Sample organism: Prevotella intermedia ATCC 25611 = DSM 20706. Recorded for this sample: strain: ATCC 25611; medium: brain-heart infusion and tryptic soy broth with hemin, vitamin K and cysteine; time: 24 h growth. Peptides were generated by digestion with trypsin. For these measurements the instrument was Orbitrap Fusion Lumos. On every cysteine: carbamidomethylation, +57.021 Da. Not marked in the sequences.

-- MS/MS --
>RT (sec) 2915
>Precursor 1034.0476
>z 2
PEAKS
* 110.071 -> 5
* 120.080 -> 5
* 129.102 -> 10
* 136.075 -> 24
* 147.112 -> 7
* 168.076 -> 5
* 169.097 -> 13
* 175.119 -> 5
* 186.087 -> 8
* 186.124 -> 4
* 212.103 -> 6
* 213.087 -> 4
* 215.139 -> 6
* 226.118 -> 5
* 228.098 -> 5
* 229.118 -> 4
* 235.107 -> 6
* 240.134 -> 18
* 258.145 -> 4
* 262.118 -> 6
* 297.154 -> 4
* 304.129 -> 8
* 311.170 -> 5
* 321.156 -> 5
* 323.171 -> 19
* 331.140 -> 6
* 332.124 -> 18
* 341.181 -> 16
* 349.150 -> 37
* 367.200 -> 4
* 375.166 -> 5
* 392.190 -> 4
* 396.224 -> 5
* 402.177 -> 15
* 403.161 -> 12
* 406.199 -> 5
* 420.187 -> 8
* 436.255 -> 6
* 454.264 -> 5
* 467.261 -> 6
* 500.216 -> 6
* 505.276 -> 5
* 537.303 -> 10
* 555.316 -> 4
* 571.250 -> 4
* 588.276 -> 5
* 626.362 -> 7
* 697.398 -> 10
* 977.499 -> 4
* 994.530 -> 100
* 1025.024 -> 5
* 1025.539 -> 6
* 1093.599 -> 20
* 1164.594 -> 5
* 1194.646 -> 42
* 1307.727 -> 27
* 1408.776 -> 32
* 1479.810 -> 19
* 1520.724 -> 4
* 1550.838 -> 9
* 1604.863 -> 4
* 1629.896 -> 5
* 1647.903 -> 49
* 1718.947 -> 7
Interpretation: QGYAPAATITVPAEAAAVD(-h2o)LR
Confidence: 85%
Alternative assignments: anything else - 15%
Mods: dehydration on D19
Formula: C92H147N25O29
Calculated monoisotopic mass: 2066.0797 Da
Precursor error: +0.5 ppm
Bonds covered: 13 of 20
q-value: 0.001
Protein: Trypsin (CUC04_01350, A0A2G9IF22)
Protein positions: 753-773
Order not fixed by the main ion series: Q1-G2, P12-E14, A16-L20
Fragment assignments: 175.119: y1, 626.362: y6, 697.398: y7, 994.530: y10, 1093.599: y11, 1194.646: y12, 1307.727: y13, 1408.776: y14, 1479.810: y15, 1550.838: y16, 1647.903: y17, 1718.947: y18, 186.087: b2, 349.150: b3, 420.187: b4, 588.276: b6, 467.261: y4-NH3, 977.499: y10-NH3, 1629.896: y17-H2O, 168.076: b2-H2O, 331.140: b3-H2O, 332.124: b3-NH3, 402.177: b4-H2O, 403.161: b4-NH3, 500.216: b5-NH3, 571.250: b6-NH3, 321.156: a3, 392.190: a4, 1025.539: p-NH3++, 169.097: int AP, 215.139: int TI, 235.107: int YA, 240.134: int APA, 311.170: int APAA, 341.181: int PAAT, 454.264: int PAATI, 555.316: int PAATIT, 136.075: Imm-Y